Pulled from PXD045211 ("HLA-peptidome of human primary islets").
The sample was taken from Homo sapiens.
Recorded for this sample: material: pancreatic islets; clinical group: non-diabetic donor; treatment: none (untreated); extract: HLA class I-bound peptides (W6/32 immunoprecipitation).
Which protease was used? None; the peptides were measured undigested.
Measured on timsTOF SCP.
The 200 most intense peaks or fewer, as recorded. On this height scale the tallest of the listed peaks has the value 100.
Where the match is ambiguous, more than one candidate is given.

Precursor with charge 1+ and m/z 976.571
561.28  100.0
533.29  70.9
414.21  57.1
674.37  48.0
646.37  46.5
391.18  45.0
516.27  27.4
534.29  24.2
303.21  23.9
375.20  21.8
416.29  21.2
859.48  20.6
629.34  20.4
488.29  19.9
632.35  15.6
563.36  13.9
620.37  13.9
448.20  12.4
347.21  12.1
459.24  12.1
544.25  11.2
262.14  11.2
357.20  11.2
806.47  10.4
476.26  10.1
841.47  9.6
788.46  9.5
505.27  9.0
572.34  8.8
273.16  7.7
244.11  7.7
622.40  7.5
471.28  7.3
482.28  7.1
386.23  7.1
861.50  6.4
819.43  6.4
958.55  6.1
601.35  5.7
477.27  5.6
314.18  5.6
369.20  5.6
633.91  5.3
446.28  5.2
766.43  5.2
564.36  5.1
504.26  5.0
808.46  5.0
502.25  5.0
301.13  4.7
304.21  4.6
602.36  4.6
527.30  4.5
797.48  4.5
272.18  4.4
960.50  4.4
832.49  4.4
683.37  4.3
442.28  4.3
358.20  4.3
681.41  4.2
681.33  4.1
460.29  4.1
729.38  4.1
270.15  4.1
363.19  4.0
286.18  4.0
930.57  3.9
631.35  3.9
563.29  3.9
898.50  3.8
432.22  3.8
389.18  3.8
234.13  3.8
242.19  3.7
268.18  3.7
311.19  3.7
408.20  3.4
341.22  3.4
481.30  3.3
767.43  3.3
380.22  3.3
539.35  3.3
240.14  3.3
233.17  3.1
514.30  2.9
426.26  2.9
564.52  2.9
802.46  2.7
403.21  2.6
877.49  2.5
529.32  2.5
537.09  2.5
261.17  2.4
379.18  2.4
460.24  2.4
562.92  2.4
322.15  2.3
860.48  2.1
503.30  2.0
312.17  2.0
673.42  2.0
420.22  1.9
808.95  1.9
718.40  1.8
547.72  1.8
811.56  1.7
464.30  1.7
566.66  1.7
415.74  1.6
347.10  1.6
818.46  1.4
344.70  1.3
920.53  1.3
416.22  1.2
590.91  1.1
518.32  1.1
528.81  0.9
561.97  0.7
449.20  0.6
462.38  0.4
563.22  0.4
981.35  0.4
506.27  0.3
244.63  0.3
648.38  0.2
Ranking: {"GIWGFIKGV": "firm"}
Chemical formula: C49H73N11O10
Bonds covered: 7 of 8
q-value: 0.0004
Protein: Protein PRRC1 (PRRC1, Q96M27)
Location: 212-220
Protein's organism: Homo sapiens
Order not fixed by the main ion series: G1-I2
Fragment assignments:
| m/z | ion |
|---|---|
| 303.21 | y3 |
| 416.29 | y4 |
| 563.36 | y5 |
| 620.37 | y6 |
| 806.47 | y7 |
| 357.20 | b3 |
| 414.21 | b4 |
| 561.28 | b5 |
| 674.37 | b6 |
| 802.46 | b7 |
| 859.48 | b8 |
| 841.47 | b8-H2O |
| 533.29 | a5 |
| 646.37 | a6 |
| 958.55 | parent-H2O |
| 391.18 | WGF internal |
| 446.28 | GFIK internal |
| 504.26 | IWGF internal |
| 304.21 | y3 isotope |
| 358.20 | b3 isotope |
| 534.29 | a5 isotope |
| 564.36 | y5 isotope |
| 860.48 | b8 isotope |